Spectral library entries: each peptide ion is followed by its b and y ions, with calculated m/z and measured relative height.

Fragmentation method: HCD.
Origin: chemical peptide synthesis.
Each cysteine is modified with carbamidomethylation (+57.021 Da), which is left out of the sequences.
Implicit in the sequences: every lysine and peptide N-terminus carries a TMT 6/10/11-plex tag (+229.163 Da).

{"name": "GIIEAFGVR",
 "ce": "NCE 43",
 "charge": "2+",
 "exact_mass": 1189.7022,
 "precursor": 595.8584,
 "masses": [175.119,274.187,287.192,331.209,400.276,478.277,513.360,549.314,642.402,678.357,713.440,791.441,860.508,904.525,917.529],
 "heights": [94,7,47,11,62,11,42,59,100,14,75,17,18,8,35],
 "assignment": ["y1","y2","b1","y3","b2","y4","b3","y5","b4","y6","b5","y7","b6","y8","b7"]}

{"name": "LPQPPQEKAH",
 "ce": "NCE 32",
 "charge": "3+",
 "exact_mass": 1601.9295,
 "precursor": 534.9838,
 "masses": [156.077,227.114,292.690,343.254,440.307,469.766,518.293,568.366,584.372,630.849,688.919,713.414,724.437,841.473,890.530,938.526,1035.578],
 "heights": [70,8,3,39,5,13,69,100,11,7,22,15,32,13,3,38,11],
 "assignment": ["y1","y2","y3++","b1","b2","y6++","y7++","b3","y3","y9++","b8++","y4","b9++","y5","b6","y6","y7"]}

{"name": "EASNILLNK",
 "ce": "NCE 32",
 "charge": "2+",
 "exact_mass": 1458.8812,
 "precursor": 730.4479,
 "masses": [359.213,376.276,430.250,490.319,517.282,603.403,631.325,744.409,829.571,857.493,943.614,970.577,1030.646,1084.620,1101.683],
 "heights": [100,82,55,100,36,82,73,82,18,55,18,36,18,18,27],
 "assignment": ["b1","y1","b2","y2","b3","y3","b4","b5","y5","b6","y6","b7","y7","b8","y8"]}